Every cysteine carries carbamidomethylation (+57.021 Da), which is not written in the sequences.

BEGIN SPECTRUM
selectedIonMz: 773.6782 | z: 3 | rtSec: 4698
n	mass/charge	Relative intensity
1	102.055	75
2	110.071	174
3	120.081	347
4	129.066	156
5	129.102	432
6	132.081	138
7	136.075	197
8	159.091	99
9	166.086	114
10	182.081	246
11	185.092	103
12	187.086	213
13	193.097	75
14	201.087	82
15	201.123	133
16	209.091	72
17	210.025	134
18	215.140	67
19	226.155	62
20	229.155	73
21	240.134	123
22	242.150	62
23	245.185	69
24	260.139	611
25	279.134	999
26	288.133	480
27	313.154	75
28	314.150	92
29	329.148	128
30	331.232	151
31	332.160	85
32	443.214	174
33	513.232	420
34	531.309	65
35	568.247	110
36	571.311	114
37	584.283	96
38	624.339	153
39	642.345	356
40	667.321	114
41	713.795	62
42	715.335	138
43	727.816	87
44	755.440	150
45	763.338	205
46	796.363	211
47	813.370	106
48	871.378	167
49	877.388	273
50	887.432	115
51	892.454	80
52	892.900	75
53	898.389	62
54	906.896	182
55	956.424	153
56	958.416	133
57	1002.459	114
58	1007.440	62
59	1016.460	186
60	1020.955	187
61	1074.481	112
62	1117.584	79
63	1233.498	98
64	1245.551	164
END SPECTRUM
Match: TWVERSQN[Deamidated]GGEPDFHAVEPY [very strong]
Modifications: deamidation on N8; Matched intensity: 49%; Cleavages seen: 10 of 19; Taxon: Homo sapiens; Stretches of unproven order: T1-W2, V3-Q7, G9-E11, P12-F14
Fragment matches: 182.081 = y1, 279.134 = y2, 715.335 = y6, 1074.481 = y9, 1016.460 = y18^2, 288.133 = b2, 887.432 = b7, 1002.459 = b8, 1245.551 = b11, 871.378 = b15^2, 906.896 = b16^2, 956.424 = b17^2, 1020.955 = b18^2, 958.416 = y17-NH3^2, 1007.440 = y18-H2O^2, 898.389 = b16-NH3^2, 260.139 = a2, 568.247 = internal PDFHA, 667.321 = internal PDFHAV, 102.055 = imm E, 110.071 = imm H, 120.081 = imm F, 136.075 = imm Y, 159.091 = imm W

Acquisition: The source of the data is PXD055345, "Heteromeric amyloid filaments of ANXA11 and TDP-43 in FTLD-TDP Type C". Source species: Homo sapiens. Experimental condition: material: prefrontal cortex, sarkosyl-insoluble filament extract; clinical group: FTLD-TDP type C; extract: sarkosyl-insoluble, chymotrypsin digest; fraction: 2. Digestion of the proteins employed chymotrypsin. Acquired on Q Exactive Plus with HCD.